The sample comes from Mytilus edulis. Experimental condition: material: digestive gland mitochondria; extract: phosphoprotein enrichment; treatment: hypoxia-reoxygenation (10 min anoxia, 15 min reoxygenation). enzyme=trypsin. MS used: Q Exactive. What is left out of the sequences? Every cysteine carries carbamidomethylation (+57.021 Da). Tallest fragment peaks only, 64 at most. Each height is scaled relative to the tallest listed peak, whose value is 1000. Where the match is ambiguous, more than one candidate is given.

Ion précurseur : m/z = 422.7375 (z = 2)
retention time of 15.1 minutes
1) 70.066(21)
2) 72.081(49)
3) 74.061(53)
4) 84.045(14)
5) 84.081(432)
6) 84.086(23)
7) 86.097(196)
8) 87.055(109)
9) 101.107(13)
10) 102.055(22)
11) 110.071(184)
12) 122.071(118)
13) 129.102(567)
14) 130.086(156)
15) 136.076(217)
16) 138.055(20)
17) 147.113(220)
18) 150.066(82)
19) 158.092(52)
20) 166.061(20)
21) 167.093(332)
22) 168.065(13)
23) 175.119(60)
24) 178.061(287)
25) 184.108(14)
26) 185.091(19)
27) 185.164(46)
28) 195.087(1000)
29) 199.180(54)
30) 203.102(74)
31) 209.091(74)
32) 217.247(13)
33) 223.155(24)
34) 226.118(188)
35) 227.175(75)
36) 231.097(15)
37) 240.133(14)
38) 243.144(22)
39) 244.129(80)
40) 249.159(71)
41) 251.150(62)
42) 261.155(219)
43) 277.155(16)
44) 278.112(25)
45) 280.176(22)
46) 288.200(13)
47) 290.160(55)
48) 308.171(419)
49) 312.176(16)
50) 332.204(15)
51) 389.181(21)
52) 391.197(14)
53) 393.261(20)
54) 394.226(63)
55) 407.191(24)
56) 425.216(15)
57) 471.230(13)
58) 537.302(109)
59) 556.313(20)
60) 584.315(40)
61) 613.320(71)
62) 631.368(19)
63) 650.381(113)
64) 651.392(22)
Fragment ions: 147.11 y1 +K, 261.16 y2 +N, 537.30 y4 +LY, 650.38 y5 +I, 394.23 y6^2+ +H, 195.09 b2 +GH, 308.17 b3 +I, 584.32 b5 +LY, 129.10 y1-H2O, 130.09 y1-NH3, 243.14 y2-H2O, 244.13 y2-NH3, 407.19 y3-NH3, 290.16 b3-H2O, 167.09 a2, 280.18 a3, 199.18 IL-CO internal, 223.16 HI-CO internal, 227.18 IL internal, 249.16 LY-CO internal, 251.15 HI internal, 277.16 LY internal, 278.11 YN internal, 391.20 LYN internal, 84.08 immonium K-NH3, 86.10 immonium L/I, 87.06 immonium N, 101.11 immonium K, 110.07 immonium H, 136.08 immonium Y
Top hit: GHILYNK [98%]
PTMs: none; Calculated mass: 843.4603 Da; Intensity explained: 76%; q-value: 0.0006; Taxon: Mytilus edulis; Precursor neutral mass: 843.460 Da